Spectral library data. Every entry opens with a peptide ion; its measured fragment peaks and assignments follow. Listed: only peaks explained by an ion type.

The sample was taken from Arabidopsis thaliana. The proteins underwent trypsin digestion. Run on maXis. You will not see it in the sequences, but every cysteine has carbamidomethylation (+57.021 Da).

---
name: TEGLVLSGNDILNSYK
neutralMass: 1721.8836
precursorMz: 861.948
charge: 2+
Mz: [270.181, 288.121, 310.178, 373.208, 383.195, 397.207, 401.202, 472.274, 482.260, 500.269, 511.246, 585.360, 595.344, 613.355, 624.334, 700.387, 852.450, 852.938, 1023.512, 1110.544, 1223.627, 1322.692, 1492.800]
i: [9, 11, 5, 24, 11, 6, 38, 15, 26, 15, 9, 9, 9, 24, 8, 11, 9, 11, 52, 88, 100, 9, 7]
annotation: ["internal GLV", "b3", "y2", "a4", "b4-H2O", "y3", "b4", "a5", "b5-H2O", "b5", "y4", "a6", "b6-H2O", "b6", "y5", "b7", "y7", "precursor-H2O++", "y9", "y10", "y11", "y12", "y14"]
Match probability: 99%